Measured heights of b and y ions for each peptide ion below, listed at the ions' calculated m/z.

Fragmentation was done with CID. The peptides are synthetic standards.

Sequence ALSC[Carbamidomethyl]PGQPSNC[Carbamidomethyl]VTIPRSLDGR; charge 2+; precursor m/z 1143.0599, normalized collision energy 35
347.1674 [0.058] y3
432.1911 [0.099] b4
460.2514 [0.160] y4
529.2439 [0.186] b5
547.2834 [0.327] y5
557.3224 [0.031] y10^2+
637.3377 [0.036] y11^2+
694.3592 [0.084] y12^2+
714.3239 [0.260] b7
737.8752 [0.103] y13^2+
786.4016 [1.000] y14^2+
800.4373 [0.469] y7
811.3767 [0.157] b8
850.4308 [0.101] y15^2+
869.9218 [0.113] b16^2+
878.9416 [0.262] y16^2+
898.4088 [0.225] b9
913.4378 [0.134] b17^2+
913.5214 [0.134] y8
1012.4517 [0.260] b10
1014.5691 [0.260] y9
1027.4933 [0.097] b19^2+
1056.0040 [0.219] b20^2+
1107.5414 [0.212] y20^2+
1113.6375 [0.750] y10
1172.4823 [0.084] b11
1271.5507 [0.052] b12
1273.6681 [0.098] y11
1372.5984 [0.076] b13
1387.7111 [0.027] y12
1474.7430 [0.029] y13
1485.6825 [0.269] b14
1571.7959 [0.227] y14
1582.7352 [0.018] b15
1699.8544 [0.042] y15
1738.8363 [0.122] b16
1756.8759 [0.025] y16
1825.8684 [0.021] b17
1853.9287 [0.032] y17
1938.9524 [0.053] b18

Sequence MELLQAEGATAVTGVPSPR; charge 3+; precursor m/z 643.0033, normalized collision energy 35
228.6319 [0.026] y4^2+
261.0904 [0.277] b2
272.1717 [0.081] y2
278.1661 [0.012] y5^2+
357.2007 [0.084] y7^2+
359.2037 [0.044] y3
374.1744 [0.286] b3
406.7349 [0.068] y8^2+
442.2534 [0.050] y9^2+
456.2565 [0.753] y4
487.2585 [0.319] b4
492.7773 [0.049] y10^2+
528.2958 [0.169] y11^2+
555.3250 [0.188] y5
556.8066 [0.263] y12^2+
612.3464 [1.000] y6
615.3171 [0.779] b5
656.8464 [0.409] y14^2+
686.3542 [0.268] b6
713.3940 [0.462] y7
720.8757 [0.266] y15^2+
777.4177 [0.318] y16^2+
812.4625 [0.177] y8
815.3968 [0.823] b7
833.9598 [0.748] y17^2+
872.4182 [0.253] b8
883.4996 [0.083] y9
898.4811 [0.201] y18^2+
943.4553 [0.086] b9
984.5472 [0.053] y10
1044.5031 [0.048] b10
1055.5844 [0.042] y11
1112.6058 [0.029] y12
1115.5402 [0.090] b11
1214.6085 [0.058] b12
1241.6484 [0.005] y13
1312.6855 [0.002] y14
1372.6777 [0.013] b14
1471.7461 [0.008] b15

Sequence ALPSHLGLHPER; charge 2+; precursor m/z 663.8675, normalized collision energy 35
282.1812 [0.002] b3
304.1616 [0.010] y2
310.1818 [0.001] b6^2+
338.6925 [0.003] b7^2+
369.2133 [0.003] b4
395.2345 [0.001] b8^2+
401.2143 [0.100] y3
411.2350 [0.002] y7^2+
479.7645 [0.075] y8^2+
506.2722 [0.023] b5
512.2903 [0.001] b10^2+
523.2805 [0.016] y9^2+
538.2732 [0.078] y4
571.8069 [1.000] y10^2+
576.8116 [0.006] b11^2+
619.3562 [0.084] b6
628.3489 [0.027] y11^2+
651.3573 [0.036] y5
676.3777 [0.013] b7
708.3787 [0.156] y6
789.4617 [0.047] b8
821.4628 [0.085] y7
926.5207 [0.083] b9
958.5217 [0.024] y8
1023.5734 [0.003] b10
1045.5537 [0.020] y9
1142.6066 [0.052] y10
1152.6160 [0.018] b11

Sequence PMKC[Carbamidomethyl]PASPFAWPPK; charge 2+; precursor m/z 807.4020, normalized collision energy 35
229.1005 [0.004] b2
244.1656 [0.147] y2
341.2183 [0.302] y3
357.1955 [0.160] b3
386.6777 [0.055] b7^2+
435.2040 [0.060] b8^2+
465.2476 [0.108] y8^2+
517.2261 [0.324] b4
527.2977 [0.197] y4
544.2568 [0.109] b10^2+
549.2925 [0.109] y10^2+
598.3348 [0.097] y5
614.2789 [0.153] b5
629.3079 [0.286] y11^2+
685.3160 [0.415] b6
685.8228 [0.415] b12^2+
693.3553 [0.624] y12^2+
734.3492 [0.319] b13^2+
745.4032 [0.432] y6
758.8756 [0.027] y13^2+
772.3480 [0.444] b7
842.4559 [0.150] y7
869.4008 [0.054] b8
929.4880 [0.193] y8
1000.5251 [0.159] y9
1016.4692 [0.162] b9
1087.5063 [0.090] b10
1097.5779 [1.000] y10
1257.6085 [0.434] y11
1273.5857 [0.350] b11
1370.6384 [0.120] b12
1385.7035 [0.053] y12
1467.6912 [0.168] b13

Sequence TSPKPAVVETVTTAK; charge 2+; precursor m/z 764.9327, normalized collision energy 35
218.1499 [0.001] y2
286.1397 [0.001] b3
319.1976 [0.012] y3
341.2001 [0.005] b7^2+
375.2056 [0.003] y7^2+
390.7343 [0.003] b8^2+
414.2347 [0.009] b4
420.2453 [0.028] y4
455.2556 [0.007] b9^2+
474.2740 [0.003] y9^2+
511.2875 [0.002] b5
519.3137 [0.017] y5
555.3137 [0.008] b11^2+
558.3190 [0.073] y11^2+
582.3246 [0.013] b6
605.8375 [0.010] b12^2+
620.3614 [0.037] y6
622.3665 [0.038] y12^2+
656.3614 [0.019] b13^2+
670.8928 [0.693] y13^2+
681.3930 [0.023] b7
714.4089 [0.052] y14^2+
749.4039 [0.069] y7
780.4614 [0.013] b8
848.4724 [0.082] y8
909.5040 [0.018] b9
947.5408 [0.041] y9
1010.5517 [0.005] b10
1018.5779 [0.018] y10
1109.6201 [0.020] b11
1115.6306 [1.000] y11
1210.6677 [0.010] b12
1243.7256 [0.026] y12
1311.7155 [0.010] b13
1340.7784 [0.020] y13
1382.7526 [0.012] b14

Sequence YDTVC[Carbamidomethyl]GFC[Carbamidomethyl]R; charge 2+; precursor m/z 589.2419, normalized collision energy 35
175.1190 [0.015] y1
270.1234 [0.005] y4^2+
279.0975 [0.154] b2
335.1496 [0.122] y2
350.1387 [0.040] y5^2+
380.1452 [0.159] b3
399.6729 [0.008] y6^2+
450.1967 [0.119] y7^2+
479.2137 [0.100] b4
482.2180 [0.067] y3
507.7102 [0.017] y8^2+
539.2395 [0.407] y4
639.2443 [0.074] b5
696.2657 [0.020] b6
699.2701 [1.000] y5
798.3386 [0.213] y6
843.3342 [0.037] b7
899.3862 [0.361] y7
1003.3648 [0.038] b8
1014.4131 [0.040] y8

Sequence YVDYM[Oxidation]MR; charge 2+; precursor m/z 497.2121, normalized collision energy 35
175.1190 [0.008] y1
263.1390 [0.259] b2
306.1594 [0.026] y2
308.6327 [0.001] y4^2+
366.1462 [0.006] y5^2+
378.1660 [0.058] b3
415.6804 [0.007] y6^2+
453.1948 [0.034] y3
541.2293 [0.009] b4
616.2582 [0.078] y4
688.2647 [0.017] b5
731.2851 [1.000] y5
819.3052 [0.011] b6
830.3535 [0.032] y6

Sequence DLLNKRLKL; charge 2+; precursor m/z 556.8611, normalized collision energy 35
229.1183 [0.128] b2
260.1969 [0.034] y2
265.1947 [0.002] y4^2+
329.2421 [0.013] y5^2+
342.2024 [0.038] b3
370.7243 [0.014] b6^2+
373.2809 [0.027] y3
386.2636 [0.092] y6^2+
427.2664 [0.025] b7^2+
442.8056 [0.383] y7^2+
456.2453 [0.027] b4
491.3138 [1.000] b8^2+
499.3477 [0.761] y8^2+
529.3820 [0.148] y4
584.3402 [0.003] b5
657.4770 [0.111] y5
740.4413 [0.063] b6
771.5200 [0.265] y6
853.5254 [0.074] b7
884.6040 [0.110] y7
981.6204 [0.009] b8
997.6880 [0.001] y8

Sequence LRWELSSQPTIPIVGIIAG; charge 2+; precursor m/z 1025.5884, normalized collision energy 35
373.2445 [0.001] y4
430.2660 [0.010] y5
456.2718 [0.002] b3
529.3344 [0.026] y6
549.2905 [0.002] b9^2+
585.3143 [0.021] b4
599.8144 [0.001] b10^2+
642.4185 [0.004] y7
656.3564 [0.008] b11^2+
698.3984 [0.041] b5
704.8828 [0.004] b12^2+
739.4713 [0.432] y8
761.4248 [0.012] b13^2+
785.4304 [0.028] b6
810.9590 [0.028] b14^2+
852.5553 [0.031] y9
872.4625 [0.041] b7
896.0118 [0.206] b16^2+
952.5538 [0.167] b17^2+
953.6030 [0.147] y10
988.0724 [0.286] b18^2+
1000.5211 [0.403] b8
1050.6558 [0.271] y11
1097.5739 [0.011] b9
1178.7144 [0.034] y12
1198.6215 [0.041] b10
1265.7463 [0.022] y13
1311.7056 [1.000] b11
1352.7784 [0.027] y14
1408.7583 [0.007] b12
1465.8624 [0.013] y15
1521.8424 [0.091] b13
1594.9050 [0.008] y16
1620.9108 [0.095] b14
1677.9323 [0.013] b15
1780.9844 [0.014] y17
1791.0164 [0.021] b16
1904.1003 [0.001] b17

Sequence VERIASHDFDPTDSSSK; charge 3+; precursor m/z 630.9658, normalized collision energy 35
193.1133 [0.001] b3^2+
229.1183 [0.005] b2
234.1448 [0.012] y2
321.1768 [0.008] y3
361.1718 [0.058] y7^2+
385.2194 [0.018] b3
397.2194 [0.105] b7^2+
408.2089 [0.185] y4
418.6852 [0.055] y8^2+
454.7329 [0.770] b8^2+
498.3035 [0.023] b4
523.2358 [0.026] y5
528.2671 [0.196] b9^2+
549.7329 [0.008] y10^2+
569.3406 [0.086] b5
585.7805 [1.000] b10^2+
618.2624 [0.021] y11^2+
624.2835 [0.030] y6
634.3069 [0.002] b11^2+
656.3726 [0.096] b6
661.7784 [0.027] y12^2+
697.2969 [0.005] y13^2+
721.3363 [0.813] y7
742.3442 [0.251] b13^2+
753.8390 [0.016] y14^2+
785.8602 [0.020] b14^2+
793.4315 [0.061] b7
829.3763 [0.012] b15^2+
831.8895 [0.018] y15^2+
836.3632 [0.206] y8
872.8923 [0.032] b16^2+
896.4108 [0.007] y16^2+
908.4584 [0.033] b8
983.4316 [0.215] y9
1055.5269 [0.017] b9
1098.4586 [0.125] y10
1170.5538 [0.063] b10

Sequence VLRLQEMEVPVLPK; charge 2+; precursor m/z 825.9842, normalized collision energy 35
244.1656 [0.102] y2
357.2496 [0.084] y3
369.2609 [0.014] b3
391.2445 [0.017] y7^2+
456.3181 [0.010] y4
482.3449 [0.018] b4
500.2682 [0.046] b8^2+
521.2861 [0.010] y9^2+
549.8024 [0.061] b9^2+
553.3708 [0.269] y5
585.3154 [0.005] y10^2+
598.3288 [0.107] b10^2+
610.4035 [0.023] b5
641.8574 [0.012] y11^2+
647.8630 [0.047] b11^2+
652.4392 [0.131] y6
704.4050 [0.049] b12^2+
719.9080 [0.023] y12^2+
739.4461 [0.091] b6
781.4818 [0.049] y7
870.4866 [0.036] b7
912.5223 [0.076] y8
999.5292 [0.330] b8
1041.5649 [0.010] y9
1098.5975 [0.637] b9
1169.6234 [0.009] y10
1195.6504 [0.034] b10
1282.7075 [0.020] y11
1294.7188 [0.294] b11
1407.8029 [1.000] b12
1438.8086 [0.002] y12
1504.8556 [0.026] b13

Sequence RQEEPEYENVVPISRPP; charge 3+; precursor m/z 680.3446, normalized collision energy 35
213.1234 [0.016] y2
272.1297 [0.009] b4^2+
285.1670 [0.008] b2
285.1739 [0.008] y5^2+
333.7003 [0.245] y6^2+
369.2245 [0.058] y3
383.2345 [0.077] y7^2+
385.1774 [0.008] b6^2+
414.2096 [0.017] b3
456.2565 [0.100] y4
531.2303 [0.030] b8^2+
543.2521 [0.048] b4
554.3115 [0.007] y10^2+
569.3406 [0.076] y5
588.2518 [0.107] b9^2+
637.7860 [1.000] b10^2+
640.3049 [0.032] b5
666.3933 [0.904] y6
687.3203 [0.036] b11^2+
735.8466 [0.015] b12^2+
748.8908 [0.005] y13^2+
765.4617 [0.180] y7
769.3475 [0.023] b6
792.3887 [0.070] b13^2+
813.4121 [0.010] y14^2+
835.9047 [0.159] b14^2+
864.5302 [0.010] y8
913.9552 [0.248] b15^2+
932.4108 [0.018] b7
941.9627 [0.004] y16^2+
962.4816 [0.028] b16^2+
978.5731 [0.011] y9
1061.4534 [0.015] b8
1107.6157 [0.003] y10
1175.4963 [0.020] b9
1274.5648 [0.056] b10
1373.6332 [0.101] b11

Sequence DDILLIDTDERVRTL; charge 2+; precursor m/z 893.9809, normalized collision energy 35
344.1452 [0.077] b3
389.2507 [0.015] y3
444.7485 [0.006] y7^2+
457.2293 [0.109] b4
488.3191 [0.033] y4
495.2724 [0.313] y8^2+
552.7858 [0.047] y9^2+
570.3134 [0.113] b5
609.3279 [0.024] y10^2+
644.4202 [0.105] y5
650.3250 [0.004] b11^2+
665.8699 [0.047] y11^2+
683.3974 [0.055] b6
699.8592 [0.008] b12^2+
722.4119 [0.114] y12^2+
773.4628 [0.325] y6
777.9097 [0.101] b13^2+
778.9540 [1.000] y13^2+
798.4244 [0.024] b7
828.4336 [0.075] b14^2+
836.4674 [0.585] y14^2+
899.4720 [0.007] b8
989.5374 [0.191] y8
1014.4990 [0.014] b9
1104.5643 [0.028] y9
1143.5416 [0.004] b10
1217.6484 [0.020] y10
1299.6427 [0.020] b11
1330.7325 [0.011] y11
1398.7111 [0.014] b12
1443.8165 [0.002] y12
1556.9006 [0.001] y13

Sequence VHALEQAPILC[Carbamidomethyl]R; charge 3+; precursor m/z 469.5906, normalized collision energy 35
168.0784 [0.002] y2^2+
175.1190 [0.008] y1
211.1315 [0.012] b4^2+
237.1346 [0.005] b2
275.6528 [0.007] b5^2+
281.1625 [0.003] y4^2+
308.1717 [0.005] b3
329.6889 [1.000] y5^2+
335.1496 [0.036] y2
339.6821 [0.055] b6^2+
365.2074 [0.071] y6^2+
375.2007 [0.606] b7^2+
421.2558 [0.030] b4
423.7271 [0.067] b8^2+
429.2367 [0.007] y7^2+
448.2337 [0.103] y3
480.2691 [0.016] b9^2+
536.8111 [0.049] b10^2+
550.2984 [0.013] b5
550.3000 [0.013] y9^2+
561.3177 [0.032] y4
585.8186 [0.042] y10^2+
616.8264 [0.016] b11^2+
654.3481 [0.019] y11^2+
658.3705 [0.448] y5
678.3569 [0.067] b6
729.4076 [0.020] y6
749.3940 [0.390] b7
846.4468 [0.001] b8
959.5309 [0.001] b9